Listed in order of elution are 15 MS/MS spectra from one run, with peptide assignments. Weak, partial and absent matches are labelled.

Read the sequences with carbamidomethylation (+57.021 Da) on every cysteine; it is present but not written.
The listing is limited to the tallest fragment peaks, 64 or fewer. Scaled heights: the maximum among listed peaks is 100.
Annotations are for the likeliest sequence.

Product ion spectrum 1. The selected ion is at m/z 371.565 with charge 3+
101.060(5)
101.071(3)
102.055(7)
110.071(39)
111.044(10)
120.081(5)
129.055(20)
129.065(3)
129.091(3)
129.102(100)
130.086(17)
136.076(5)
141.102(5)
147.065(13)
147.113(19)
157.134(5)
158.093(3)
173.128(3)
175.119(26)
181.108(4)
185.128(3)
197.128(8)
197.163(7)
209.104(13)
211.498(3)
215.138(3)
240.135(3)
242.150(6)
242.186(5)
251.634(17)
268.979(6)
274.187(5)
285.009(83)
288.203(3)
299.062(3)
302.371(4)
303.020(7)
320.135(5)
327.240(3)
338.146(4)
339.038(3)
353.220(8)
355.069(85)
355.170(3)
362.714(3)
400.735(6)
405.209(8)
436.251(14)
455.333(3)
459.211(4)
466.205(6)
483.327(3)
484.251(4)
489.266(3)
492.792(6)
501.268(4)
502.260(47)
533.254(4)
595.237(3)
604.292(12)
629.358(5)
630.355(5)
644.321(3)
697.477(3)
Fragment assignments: y1+ +R (175.119), y3+ +TE (405.209), y4+ +P (502.260), y4++ (251.634), y5+ +K (630.355), y7++ +GL (400.735), y8++ +A (436.251), y9++ +L (492.792), b2+ +KL (242.186), b5+ +AGL (483.327), y1-NH3+ (158.093), y4-H2O+ (484.251), b4-NH3+ (353.220), a5+ (455.333), internal-LAG (242.150), imm E (102.055)
Leading candidate: KLAGLKPTER
Confidence: 0.99
Could also be: none found
Chemical formula: C49H89N15O14; Bonds covered: 7 of 9

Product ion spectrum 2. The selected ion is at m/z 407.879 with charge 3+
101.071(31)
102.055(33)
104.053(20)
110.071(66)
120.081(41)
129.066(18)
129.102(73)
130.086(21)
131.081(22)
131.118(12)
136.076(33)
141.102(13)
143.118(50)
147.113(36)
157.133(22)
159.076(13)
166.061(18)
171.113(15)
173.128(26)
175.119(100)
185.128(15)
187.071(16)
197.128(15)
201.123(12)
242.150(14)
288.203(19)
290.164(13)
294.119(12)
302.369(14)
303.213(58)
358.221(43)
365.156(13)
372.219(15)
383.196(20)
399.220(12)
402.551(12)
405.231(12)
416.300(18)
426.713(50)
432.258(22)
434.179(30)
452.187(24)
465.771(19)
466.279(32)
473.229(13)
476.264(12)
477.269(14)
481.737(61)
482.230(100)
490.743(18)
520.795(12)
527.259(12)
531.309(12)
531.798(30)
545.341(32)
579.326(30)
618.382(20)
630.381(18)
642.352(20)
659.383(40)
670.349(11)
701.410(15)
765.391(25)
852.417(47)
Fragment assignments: y1+ +R (175.119), y2+ +K (303.213), y3+ +E (432.258), y4+ +F (579.326), y4++ (290.164), y6+ +GE (765.391), y6++ (383.196), y7+ +S (852.417), y7++ (426.713), y8++ +Q (490.743), b2+ +AG (129.066), b3+ +I (242.150), y8-H2O++ (481.737), y8-NH3++ (482.230), a2+ (101.071), imm E (102.055), imm F (120.081)
Leading candidate: AGIQSGEFEKR
Confidence: 0.99
Could also be: none found
Chemical formula: C52H84N16O18; Bonds covered: 8 of 10

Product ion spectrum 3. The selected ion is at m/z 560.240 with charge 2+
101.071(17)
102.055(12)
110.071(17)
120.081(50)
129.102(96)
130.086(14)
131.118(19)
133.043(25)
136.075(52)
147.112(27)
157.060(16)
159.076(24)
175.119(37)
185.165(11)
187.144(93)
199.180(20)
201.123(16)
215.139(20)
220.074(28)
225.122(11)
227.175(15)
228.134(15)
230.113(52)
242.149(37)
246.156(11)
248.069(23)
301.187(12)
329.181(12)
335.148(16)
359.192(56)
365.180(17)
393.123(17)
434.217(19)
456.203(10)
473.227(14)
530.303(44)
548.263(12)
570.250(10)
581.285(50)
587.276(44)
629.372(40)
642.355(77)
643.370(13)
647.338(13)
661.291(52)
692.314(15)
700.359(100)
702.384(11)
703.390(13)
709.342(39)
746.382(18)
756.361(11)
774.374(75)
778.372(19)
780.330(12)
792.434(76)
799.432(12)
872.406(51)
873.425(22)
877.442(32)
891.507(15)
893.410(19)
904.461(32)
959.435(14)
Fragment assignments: y1+ +R (175.119), y2+ +C (335.148), y3+ +V (434.217), y4+ +F (581.285), y5+ +Q (709.342), y6+ +Y (872.406), y7+ +S (959.435), b2+ +CS (248.069), y5-NH3+ (692.314), b3-H2O+ (393.123), a1+ (133.043), a2+ (220.074), imm Q (101.071), imm F (120.081), imm Y (136.075)
Leading candidate: CSYQFVCR
Confidence: 0.99
Could also be: none found
Chemical formula: C47H70N14O14S2; Bonds covered: 7 of 7

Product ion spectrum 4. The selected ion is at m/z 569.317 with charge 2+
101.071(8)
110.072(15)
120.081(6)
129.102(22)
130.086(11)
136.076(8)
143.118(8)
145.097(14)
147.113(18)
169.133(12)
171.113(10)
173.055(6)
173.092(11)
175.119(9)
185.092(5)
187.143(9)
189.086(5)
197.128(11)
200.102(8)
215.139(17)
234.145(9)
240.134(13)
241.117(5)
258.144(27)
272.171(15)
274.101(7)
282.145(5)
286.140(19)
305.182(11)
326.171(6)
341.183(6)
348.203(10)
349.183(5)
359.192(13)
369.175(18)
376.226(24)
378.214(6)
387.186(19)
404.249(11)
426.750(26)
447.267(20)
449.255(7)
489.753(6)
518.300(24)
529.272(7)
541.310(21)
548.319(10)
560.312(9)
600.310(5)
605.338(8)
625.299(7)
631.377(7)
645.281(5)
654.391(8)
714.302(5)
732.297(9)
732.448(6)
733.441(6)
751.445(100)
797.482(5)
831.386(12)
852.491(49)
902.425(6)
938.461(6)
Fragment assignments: y1+ +K (147.113), y7+ (751.445), y7++ (376.226), b3+ +EEK (387.186), y1-H2O+ (129.102), y1-NH3+ (130.086), y7-H2O+ (733.441), b3-H2O+ (369.175), a3+ (359.192), precursor-H2O++ (560.312), internal-PIH (348.203), internal-TPIH (449.255), imm H (110.072)
Leading candidate: EEKVTPIHGK
Confidence: 0.60
Could also be: something unlisted (0.40)

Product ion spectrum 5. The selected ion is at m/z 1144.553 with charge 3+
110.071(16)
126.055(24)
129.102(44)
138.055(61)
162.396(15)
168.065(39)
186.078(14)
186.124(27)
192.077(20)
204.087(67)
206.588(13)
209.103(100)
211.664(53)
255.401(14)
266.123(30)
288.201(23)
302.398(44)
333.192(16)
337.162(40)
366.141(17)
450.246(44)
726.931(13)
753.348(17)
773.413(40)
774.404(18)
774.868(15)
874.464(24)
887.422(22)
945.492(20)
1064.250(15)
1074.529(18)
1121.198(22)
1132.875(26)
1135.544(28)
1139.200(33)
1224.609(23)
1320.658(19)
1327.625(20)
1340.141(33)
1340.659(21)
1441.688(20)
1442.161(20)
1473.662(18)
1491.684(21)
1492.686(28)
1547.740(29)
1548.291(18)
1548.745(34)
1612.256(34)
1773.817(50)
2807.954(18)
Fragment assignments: y2+ +IR (288.201), y7+ (773.413), y8+ +T (874.464), y9+ +A (945.492), y10+ +E (1074.529), y15+ (1547.740), y17+ +PE (1773.817), y17++ (887.422), y26++ (1340.141), y29++ +TSD (1491.684), y32++ +GAL (1612.256), b2+ +AH (209.103), b3+ +G (266.123), b4+ +A (337.162), b5+ +L (450.246), b8+ +TSD (753.348), b15+ (1473.662), b23-NH3++ (1135.544), internal-GK (186.124), internal-FGK (333.192), imm H (110.071), y7+ isotope (774.404), y26++ isotope (1340.659), y15+ isotope (1548.745)
Leading candidate: AHGALTSDNSGTTLFGKPEPMSSAEATPTASEIR
Confidence: 0.90
Could also be: none found
Chemical formula: C144H231N41O54S; Bonds covered: 13 of 33

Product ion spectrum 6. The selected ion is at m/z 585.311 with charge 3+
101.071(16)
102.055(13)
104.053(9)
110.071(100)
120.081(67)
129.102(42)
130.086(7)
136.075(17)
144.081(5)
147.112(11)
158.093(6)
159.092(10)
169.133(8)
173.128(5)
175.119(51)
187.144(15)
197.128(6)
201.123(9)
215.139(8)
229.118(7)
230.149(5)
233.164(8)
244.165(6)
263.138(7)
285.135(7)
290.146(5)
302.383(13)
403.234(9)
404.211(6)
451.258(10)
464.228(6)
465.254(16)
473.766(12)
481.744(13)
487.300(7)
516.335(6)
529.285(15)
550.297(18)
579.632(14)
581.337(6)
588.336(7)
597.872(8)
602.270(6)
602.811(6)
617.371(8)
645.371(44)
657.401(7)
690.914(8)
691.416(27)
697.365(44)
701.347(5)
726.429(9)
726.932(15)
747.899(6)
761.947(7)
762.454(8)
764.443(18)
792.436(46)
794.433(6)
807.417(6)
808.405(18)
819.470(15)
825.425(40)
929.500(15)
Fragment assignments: y1+ +R (175.119), y2+ +D (290.146), y4+ +FL (550.297), y5+ +F (697.365), y6+ +Q (825.425), y7++ +H (481.744), b4+ (516.335), b5+ +E (645.371), b6+ +F (792.436), b7+ +H (929.500), b7++ (465.254), b8++ +Q (529.285), b9++ +F (602.811), y1-NH3+ (158.093), y6-H2O+ (807.417), y6-NH3+ (808.405), y6-H2O++ (404.211), b2-NH3++ (120.081), a5+ (617.371), a6+ (764.443), precursor-NH3+++ (579.632), internal-LD-CO (201.123), internal-LD (229.118), internal-FH (285.135), imm Q (101.071), imm E (102.055), imm H (110.071)
Leading candidate: RVFLEFHQFFLDR
Confidence: 0.99
Could also be: none found
Chemical formula: C85H120N22O19; Bonds covered: 8 of 12

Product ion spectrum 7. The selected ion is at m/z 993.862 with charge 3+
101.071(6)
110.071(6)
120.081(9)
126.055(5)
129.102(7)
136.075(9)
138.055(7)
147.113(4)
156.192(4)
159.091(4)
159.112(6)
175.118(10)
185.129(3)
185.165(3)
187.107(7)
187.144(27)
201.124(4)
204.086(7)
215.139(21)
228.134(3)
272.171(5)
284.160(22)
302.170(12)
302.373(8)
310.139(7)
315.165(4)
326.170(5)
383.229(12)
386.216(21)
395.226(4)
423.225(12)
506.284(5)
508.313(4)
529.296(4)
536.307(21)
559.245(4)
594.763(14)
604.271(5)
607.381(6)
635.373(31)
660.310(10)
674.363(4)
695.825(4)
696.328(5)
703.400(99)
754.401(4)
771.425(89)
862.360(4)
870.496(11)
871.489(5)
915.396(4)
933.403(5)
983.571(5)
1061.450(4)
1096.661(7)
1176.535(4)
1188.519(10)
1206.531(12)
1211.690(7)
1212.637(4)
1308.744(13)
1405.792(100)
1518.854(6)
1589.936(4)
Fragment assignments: y1+ +R (175.118), y2+ +P (272.171), y4+ +PH (506.284), y7+ +PPA (771.425), y7++ (386.216), y8+ +V (870.496), y9+ +L (983.571), y10+ +L (1096.661), y11+ +D (1211.690), y12+ +P (1308.744), y13+ +P (1405.792), y13++ (703.400), b2+ +TL (215.139), b3+ +S (302.170), b5+ +VQ (529.296), b12+ (1206.531), y7-NH3+ (754.401), b3-H2O+ (284.160), b4-H2O+ (383.229), b12-H2O+ (1188.519), a2+ (187.144), internal-SV-CO (159.112), internal-AL (185.129), internal-SV (187.107), internal-LS (201.124), internal-VQ (228.134), internal-PPD (310.139), internal-SVQ (315.165), internal-PDL (326.170), internal-IPPD (423.225), internal-PPDLL (536.307), internal-PPDLLV (635.373), imm Q (101.071), imm H (110.071), y8+ isotope (871.489)
Leading candidate: TLSVQGESMDSALAAIPPDLLVPPAPHPR
Confidence: 0.99
Could also be: none found
Chemical formula: C132H215N35O41S; Bonds covered: 14 of 28

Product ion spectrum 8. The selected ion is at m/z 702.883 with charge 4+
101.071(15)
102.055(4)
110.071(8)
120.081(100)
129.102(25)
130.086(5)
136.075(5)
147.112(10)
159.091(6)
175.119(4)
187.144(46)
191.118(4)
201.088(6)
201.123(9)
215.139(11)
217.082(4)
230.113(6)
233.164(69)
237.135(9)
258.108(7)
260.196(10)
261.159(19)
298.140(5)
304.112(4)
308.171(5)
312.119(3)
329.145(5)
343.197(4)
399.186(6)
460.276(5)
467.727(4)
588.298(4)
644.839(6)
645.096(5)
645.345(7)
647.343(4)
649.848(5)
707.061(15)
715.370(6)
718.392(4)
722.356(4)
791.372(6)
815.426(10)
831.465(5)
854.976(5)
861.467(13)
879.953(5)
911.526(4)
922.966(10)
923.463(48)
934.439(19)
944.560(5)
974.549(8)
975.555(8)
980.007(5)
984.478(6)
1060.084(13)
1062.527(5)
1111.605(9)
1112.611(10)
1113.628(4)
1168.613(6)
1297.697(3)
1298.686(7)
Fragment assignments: y1+ +K (147.112), y5+ (722.356), y7+ +PD (934.439), y7++ (467.727), y8+ +K (1062.527), y9++ +I (588.298), y10++ +I (644.839), y14++ (854.976), y15++ +I (911.526), y18++ +PAE (1060.084), y18+++ (707.061), y22++ (1297.697), b2+ +TL (215.139), b3+ +Q (343.197), y1-H2O+ (129.102), y1-NH3+ (130.086), a2+ (187.144), internal-PAE (298.140), internal-HVA (308.171), internal-QEA (329.145), internal-PAEIHV (647.343), imm Q (101.071), imm E (102.055), imm H (110.071), imm F (120.081), imm W (159.091), y10++ isotope (645.345)
Leading candidate: TLQEAFPAEIHVALIIKPDNFWQK
Confidence: 0.90
Could also be: none found
Chemical formula: C133H202N32O35; Bonds covered: 11 of 23
Further peaks fit a co-eluting peptide: FLSESLMWHISSQVAELK, 3+, precursor 702.36. Ions: y2+ (260.196), b2+ (261.159), y4+ (460.276), y8+ (861.467), y9+ (974.549), y10+ (1111.605)

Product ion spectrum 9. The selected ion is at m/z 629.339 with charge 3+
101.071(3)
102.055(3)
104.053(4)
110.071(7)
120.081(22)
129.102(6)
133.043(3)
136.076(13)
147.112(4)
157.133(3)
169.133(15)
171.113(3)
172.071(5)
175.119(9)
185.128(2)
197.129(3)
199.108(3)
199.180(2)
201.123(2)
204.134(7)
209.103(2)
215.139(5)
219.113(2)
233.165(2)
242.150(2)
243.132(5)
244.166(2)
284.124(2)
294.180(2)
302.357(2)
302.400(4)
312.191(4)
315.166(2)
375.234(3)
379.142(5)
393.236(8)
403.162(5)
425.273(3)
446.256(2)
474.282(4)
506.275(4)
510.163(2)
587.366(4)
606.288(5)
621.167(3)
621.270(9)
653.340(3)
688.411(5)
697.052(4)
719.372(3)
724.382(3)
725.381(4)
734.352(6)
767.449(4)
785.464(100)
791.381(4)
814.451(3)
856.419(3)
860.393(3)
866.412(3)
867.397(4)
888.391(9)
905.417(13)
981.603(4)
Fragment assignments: y1+ +R (175.119), y3+ +LW (474.282), y4+ +I (587.366), y5+ +T (688.411), y6+ +P (785.464), y6++ (393.236), b2+ +LE (243.132), b3+ +C (403.162), b5+ +FA (621.270), b6+ +L (734.352), b7+ +G (791.381), b8+ +N (905.417), y6-H2O+ (767.449), b8-NH3+ (888.391), a2+ (215.139), internal-AL-CO (157.133), internal-PV-CO (169.133), internal-LG (171.113), internal-GN (172.071), internal-AL (185.128), internal-PV (197.129), internal-PT (199.108), internal-FA (219.113), internal-ALG (242.150), internal-PVP (294.180), internal-PTI (312.191), internal-CFA (379.142), internal-PTIL (425.273), imm E (102.055), imm F (120.081), imm C(cam) (133.043)
Leading candidate: LECFALGNPVPTILWR
Confidence: 0.99
Could also be: none found
Chemical formula: C88H136N22O22S; Bonds covered: 11 of 15

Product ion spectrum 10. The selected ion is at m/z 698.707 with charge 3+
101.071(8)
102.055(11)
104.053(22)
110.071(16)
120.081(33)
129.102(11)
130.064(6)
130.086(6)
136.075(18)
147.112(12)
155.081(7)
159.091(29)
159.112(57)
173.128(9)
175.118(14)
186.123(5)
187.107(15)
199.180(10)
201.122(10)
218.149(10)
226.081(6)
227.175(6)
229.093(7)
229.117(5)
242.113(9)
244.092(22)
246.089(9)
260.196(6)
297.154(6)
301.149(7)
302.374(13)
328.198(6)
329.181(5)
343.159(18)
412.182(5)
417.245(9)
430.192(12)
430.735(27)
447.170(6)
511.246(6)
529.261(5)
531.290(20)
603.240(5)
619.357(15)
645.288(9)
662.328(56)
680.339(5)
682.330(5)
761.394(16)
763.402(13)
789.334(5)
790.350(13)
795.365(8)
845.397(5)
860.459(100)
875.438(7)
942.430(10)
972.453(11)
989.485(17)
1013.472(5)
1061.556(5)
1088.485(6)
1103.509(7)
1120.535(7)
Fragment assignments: y1+ +R (175.118), y5+ (619.357), y7+ +GS (763.402), y8+ +P (860.459), y8++ (430.735), b7-H2O+ (790.350), internal-PGS (242.113), internal-QSL (329.181), imm Q (101.071), imm M (104.053), imm F (120.081)
Leading candidate: FSIMNQSLLSIPGSPFLSR
Confidence: 0.60
Could also be: something unlisted (0.40)
Further peaks fit a co-eluting peptide: SVNEVMEWMNNVMNAQAK, 3+, precursor 698.99. Ions: y1+ (147.112), b2+ (187.107), y2+ (218.149), b3+ (301.149), y4+ (417.245), b4+ (430.192), b5+ (529.261), y5+ (531.290), y6+ (662.328), y7+ (761.394), b7+ (789.334), y8+ (875.438), y9+ (989.485), y10+ (1120.535)

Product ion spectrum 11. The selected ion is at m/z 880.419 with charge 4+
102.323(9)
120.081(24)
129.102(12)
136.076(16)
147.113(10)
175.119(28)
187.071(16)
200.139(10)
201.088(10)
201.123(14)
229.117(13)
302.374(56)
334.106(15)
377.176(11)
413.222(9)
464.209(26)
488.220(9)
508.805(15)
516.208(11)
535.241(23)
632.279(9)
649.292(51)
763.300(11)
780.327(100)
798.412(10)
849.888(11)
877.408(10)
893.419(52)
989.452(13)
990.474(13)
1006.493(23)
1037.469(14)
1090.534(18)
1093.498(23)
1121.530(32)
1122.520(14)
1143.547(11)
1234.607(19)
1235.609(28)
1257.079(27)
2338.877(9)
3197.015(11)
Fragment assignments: y1+ +R (175.119), y3+ +SD (377.176), y4+ +S (464.209), y5+ +A (535.241), y6+ +N (649.292), y7+ +M (780.327), y8+ +I (893.419), y9+ +L (1006.493), y10+ +D (1121.530), y11+ +I (1234.607), b2+ +GE (187.071), b3+ +M[+15.9949] (334.106), b20++ (1093.498), b23++ +VID (1257.079), y7-NH3+ (763.300), y9-NH3+ (989.452), b5-H2O+ (516.208), internal-AE (201.088), internal-SL (201.123), internal-EV (229.117), y10+ isotope (1122.520), y11+ isotope (1235.609)
Leading candidate: GEM[+15.9949]SLAEVQCHLDKEGASNLVIDLIMNASSDR
Confidence: 0.90
Could also be: none found
Chemical formula: C144H240N42O54S3; Bonds covered: 13 of 31

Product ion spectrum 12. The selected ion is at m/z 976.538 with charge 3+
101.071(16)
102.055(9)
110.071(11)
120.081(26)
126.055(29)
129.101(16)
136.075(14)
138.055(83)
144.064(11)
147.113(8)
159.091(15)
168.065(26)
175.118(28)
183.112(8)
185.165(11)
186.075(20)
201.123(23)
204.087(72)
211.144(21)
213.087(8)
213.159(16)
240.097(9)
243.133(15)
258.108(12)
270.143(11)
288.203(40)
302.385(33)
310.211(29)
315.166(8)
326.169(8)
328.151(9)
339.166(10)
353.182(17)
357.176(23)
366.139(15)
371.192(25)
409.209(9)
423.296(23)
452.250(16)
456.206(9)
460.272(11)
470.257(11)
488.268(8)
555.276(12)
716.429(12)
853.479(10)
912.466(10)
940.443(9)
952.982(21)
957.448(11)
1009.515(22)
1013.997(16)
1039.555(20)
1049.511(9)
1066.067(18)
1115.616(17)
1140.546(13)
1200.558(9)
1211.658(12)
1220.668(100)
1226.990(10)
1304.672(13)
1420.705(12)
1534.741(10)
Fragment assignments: y1+ +R (175.118), y6+ (716.429), y7+ +H (853.479), y8+ +W (1039.555), y10+ +QH (1304.672), y12+ +DD (1534.741), y16++ (952.982), y17++ +L (1009.515), y18++ +I (1066.067), y19++ +V (1115.616), y21++ +PL (1220.668), b2+ +LS (201.123), b5+ +STV (488.268), y21-H2O++ (1211.658), b2-H2O+ (183.112), b3-H2O+ (270.143), b4-H2O+ (371.192), b5-H2O+ (470.257), a5+ (460.272), internal-VPL (310.211), internal-PLVI (423.296), imm Q (101.071), imm E (102.055), imm H (110.071), imm W (159.091)
Leading candidate: LSSTVPLVILGSLLDDQHWHSVLLER
Confidence: 0.90
Could also be: none found
Chemical formula: C133H215N35O39; Bonds covered: 12 of 25

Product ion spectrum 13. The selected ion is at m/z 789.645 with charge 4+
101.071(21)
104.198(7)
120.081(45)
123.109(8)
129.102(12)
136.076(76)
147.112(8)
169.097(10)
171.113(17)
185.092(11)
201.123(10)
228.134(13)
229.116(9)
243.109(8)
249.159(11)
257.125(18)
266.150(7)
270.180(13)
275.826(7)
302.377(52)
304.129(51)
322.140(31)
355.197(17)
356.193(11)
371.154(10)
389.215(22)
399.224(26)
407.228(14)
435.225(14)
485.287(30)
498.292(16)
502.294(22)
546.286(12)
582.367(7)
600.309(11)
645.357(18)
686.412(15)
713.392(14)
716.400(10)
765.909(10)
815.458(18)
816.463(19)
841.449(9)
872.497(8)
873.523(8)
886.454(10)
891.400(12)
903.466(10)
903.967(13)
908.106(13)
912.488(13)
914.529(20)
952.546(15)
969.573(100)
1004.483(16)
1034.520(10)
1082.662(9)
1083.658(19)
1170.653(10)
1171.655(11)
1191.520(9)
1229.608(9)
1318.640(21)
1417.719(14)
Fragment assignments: y1+ +K (147.112), y7+ (891.400), y8+ +L (1004.483), y11+ +SNL (1318.640), y12+ +V (1417.719), y13++ +I (765.909), y15++ +FQ (903.466), b3+ +ASY (322.140), b4+ +I (435.225), y1-H2O+ (129.102), b3-H2O+ (304.129), a4+ (407.228), internal-PASD (371.154), imm Q (101.071), imm F (120.081), imm Y (136.076), y15++ isotope (903.967)
Leading candidate: ASYIPASDGVQNFFQIVSNLLDEENKEK
Confidence: 0.90
Could also be: none found
Chemical formula: C140H215N35O48; Bonds covered: 9 of 27
Further peaks fit a co-eluting peptide: VAVEVFGLVQQLLPSVAILNQK, 3+, precursor 789.13. Ions: b2+ (171.113), b3+ (270.180), y3+ (389.215), b4+ (399.224), b5+ (498.292), y4+ (502.294), b6+ (645.357), y6+ (686.412), b8+ (815.458), b9+ (914.529), y9+ (969.573), y10+ (1082.662), b11+ (1170.653)

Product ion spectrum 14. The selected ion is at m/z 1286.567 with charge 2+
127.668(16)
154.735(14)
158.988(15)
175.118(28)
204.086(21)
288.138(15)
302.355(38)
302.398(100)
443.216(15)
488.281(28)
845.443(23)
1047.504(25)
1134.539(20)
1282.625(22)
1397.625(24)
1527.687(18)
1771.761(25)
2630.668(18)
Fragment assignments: y1+ +R (175.118), y4+ +EAL (488.281), y7+ +ELD (845.443), y9+ +AM (1047.504), y10+ +S (1134.539), y13+ +MDF (1527.687), y15+ +DE (1771.761), b4+ (443.216)
Leading candidate: DVLDCVVDEMDFSAMELDEALR
Confidence: 0.90
Could also be: none found
Chemical formula: C107H170N26O41S3; Bonds covered: 8 of 21

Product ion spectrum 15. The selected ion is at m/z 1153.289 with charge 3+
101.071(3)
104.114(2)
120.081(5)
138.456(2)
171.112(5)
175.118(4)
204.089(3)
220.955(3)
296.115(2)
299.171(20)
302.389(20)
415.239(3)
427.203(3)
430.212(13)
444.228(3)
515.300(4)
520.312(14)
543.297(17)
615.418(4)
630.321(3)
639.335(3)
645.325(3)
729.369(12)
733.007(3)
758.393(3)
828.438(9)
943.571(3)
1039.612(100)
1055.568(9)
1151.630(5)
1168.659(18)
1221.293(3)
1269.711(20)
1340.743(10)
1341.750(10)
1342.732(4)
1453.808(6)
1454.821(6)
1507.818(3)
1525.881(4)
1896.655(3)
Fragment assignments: y1+ +R (175.118), y5+ (615.418), y9+ (1039.612), y9++ (520.312), y11+ +TE (1269.711), y12+ +A (1340.743), y13+ +L (1453.808), b2+ +AV (171.112), b3+ +Q (299.171), b4+ +M (430.212), b5+ +L (543.297), b6+ +W (729.369), b7+ +V (828.438), b9+ +NL (1055.568), b10+ +I (1168.659), y14-NH3+ (1507.818), b10-NH3+ (1151.630), a5+ (515.300), internal-PPTETL (639.335), imm Q (101.071), imm F (120.081), y12+ isotope (1341.750), y12+ 2nd isotope (1342.732), y13+ isotope (1454.821)
Leading candidate: AVQMLWVNLIMDTFASLALATEPPTETLLLR
Confidence: 0.90
Could also be: none found
Chemical formula: C158H257N37O45S2; Bonds covered: 14 of 30

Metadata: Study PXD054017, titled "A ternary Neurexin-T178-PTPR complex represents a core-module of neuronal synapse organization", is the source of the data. The study's record names Mus musculus and Rattus norvegicus. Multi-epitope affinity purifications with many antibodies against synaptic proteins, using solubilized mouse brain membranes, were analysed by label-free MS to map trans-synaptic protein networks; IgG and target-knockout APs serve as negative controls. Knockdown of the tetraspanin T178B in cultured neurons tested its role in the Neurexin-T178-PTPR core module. Sample details: material: brain membrane fraction; treatment: none (input membranes); method: Q Exactive HF-X, HCD top25. The proteins had been digested by trypsin. Frag. method: HCD.